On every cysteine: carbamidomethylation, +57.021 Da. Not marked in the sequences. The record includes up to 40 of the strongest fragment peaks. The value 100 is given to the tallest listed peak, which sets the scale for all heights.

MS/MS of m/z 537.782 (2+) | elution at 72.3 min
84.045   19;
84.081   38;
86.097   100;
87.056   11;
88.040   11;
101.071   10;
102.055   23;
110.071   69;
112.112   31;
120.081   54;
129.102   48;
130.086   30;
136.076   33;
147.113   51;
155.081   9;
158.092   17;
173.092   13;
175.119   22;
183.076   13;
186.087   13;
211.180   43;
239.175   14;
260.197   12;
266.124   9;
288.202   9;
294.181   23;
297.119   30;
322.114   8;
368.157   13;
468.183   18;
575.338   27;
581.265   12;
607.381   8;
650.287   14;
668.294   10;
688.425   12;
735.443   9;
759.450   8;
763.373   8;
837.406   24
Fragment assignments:
147.113 y1+
294.181 y2+
607.381 y5+
735.443 y6+
468.183 b4+
581.265 b5+
668.294 b6+
129.102 y1-H2O+
130.086 y1-NH3+
322.114 b3-H2O+
650.287 b6-H2O+
763.373 b7-H2O+
88.040 a1+
266.124 internal HQ
84.045 imm Q-NH3
84.081 imm K-NH3
86.097 imm L/I
101.071 imm Q
110.071 imm H
120.081 imm F
Peptide call: DSHQISIFK 99%
Molecular formula: C48H75N13O15
Species: Mus musculus
Observed mass: 1073.549 Da
Residues whose order the peaks leave open: D1-H3

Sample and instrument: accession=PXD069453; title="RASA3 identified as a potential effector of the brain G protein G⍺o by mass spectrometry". Taxon: Mus musculus. Recorded for this sample: material: whole brain lysate immunoprecipitate; treatment: control IgG IP; extract: gel plug in-gel tryptic digest. Protease for the digest: trypsin. Spectra were acquired by HCD fragmentation; the instrument was Q Exactive Plus.